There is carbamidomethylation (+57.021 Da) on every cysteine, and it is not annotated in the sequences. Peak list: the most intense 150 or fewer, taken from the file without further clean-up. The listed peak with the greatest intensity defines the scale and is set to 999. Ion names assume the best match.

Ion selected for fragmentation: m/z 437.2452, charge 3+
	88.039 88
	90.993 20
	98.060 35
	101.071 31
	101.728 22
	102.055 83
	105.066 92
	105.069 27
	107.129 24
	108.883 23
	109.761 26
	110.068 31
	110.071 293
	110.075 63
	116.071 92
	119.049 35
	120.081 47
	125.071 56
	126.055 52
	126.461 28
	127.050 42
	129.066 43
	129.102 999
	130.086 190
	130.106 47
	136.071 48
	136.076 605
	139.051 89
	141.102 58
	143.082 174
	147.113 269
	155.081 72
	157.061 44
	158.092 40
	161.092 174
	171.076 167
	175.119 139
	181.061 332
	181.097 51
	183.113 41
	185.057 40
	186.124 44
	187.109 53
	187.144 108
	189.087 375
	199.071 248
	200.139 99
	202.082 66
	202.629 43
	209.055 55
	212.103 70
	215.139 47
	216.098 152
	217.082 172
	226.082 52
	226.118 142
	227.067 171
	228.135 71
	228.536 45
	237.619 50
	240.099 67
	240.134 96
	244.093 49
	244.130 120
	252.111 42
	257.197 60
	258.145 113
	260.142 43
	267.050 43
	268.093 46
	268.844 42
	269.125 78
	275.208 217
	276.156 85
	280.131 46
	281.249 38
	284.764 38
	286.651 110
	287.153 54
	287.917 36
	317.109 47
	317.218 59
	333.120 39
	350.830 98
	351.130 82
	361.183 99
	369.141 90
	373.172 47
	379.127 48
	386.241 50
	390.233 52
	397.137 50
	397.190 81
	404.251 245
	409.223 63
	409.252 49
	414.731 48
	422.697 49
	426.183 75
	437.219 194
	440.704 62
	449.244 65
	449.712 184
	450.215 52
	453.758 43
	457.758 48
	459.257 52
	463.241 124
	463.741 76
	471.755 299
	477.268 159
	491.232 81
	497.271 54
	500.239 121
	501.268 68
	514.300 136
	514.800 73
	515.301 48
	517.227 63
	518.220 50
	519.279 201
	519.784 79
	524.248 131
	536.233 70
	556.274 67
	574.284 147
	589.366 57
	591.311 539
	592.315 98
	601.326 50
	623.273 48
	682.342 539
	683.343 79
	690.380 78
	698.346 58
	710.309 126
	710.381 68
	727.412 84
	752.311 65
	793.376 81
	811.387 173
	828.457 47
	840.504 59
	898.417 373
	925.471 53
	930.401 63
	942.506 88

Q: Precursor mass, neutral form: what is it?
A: Result 1308.714 Da; calc: (m/z − 1.00728) × 3.

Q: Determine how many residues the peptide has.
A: Residue count: 11.

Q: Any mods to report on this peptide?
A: Yes, as follows: phosphorylation on T5.

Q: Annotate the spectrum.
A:
| m/z | ion |
|---|---|
| 88.039 | Imm-D |
| 102.055 | Imm-E |
| 129.102 | y1-H2O |
| 130.086 | y1-NH3 |
| 130.106 | y1-H2O 13C |
| 147.113 | y1 |
| 202.629 | y3++ |
| 226.118 | b2-H2O |
| 244.130 | b2 |
| 257.197 | y2-H2O |
| 275.208 | y2 |
| 386.241 | y3-H2O |
| 404.251 | y3 |
| 591.311 | y10++ |

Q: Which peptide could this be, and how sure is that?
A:
- KDLAT[Phospho]LIAEKK (0.99)

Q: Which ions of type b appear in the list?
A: b2.

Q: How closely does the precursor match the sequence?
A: Theoretical m/z = 437.2424, thus error = +6.4 ppm.

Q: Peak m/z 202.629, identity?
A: mz=202.629; ion=y3++; description=the last 3 residues (EKK), charge 2+

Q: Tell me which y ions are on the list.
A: y1, y2, y3 and y10.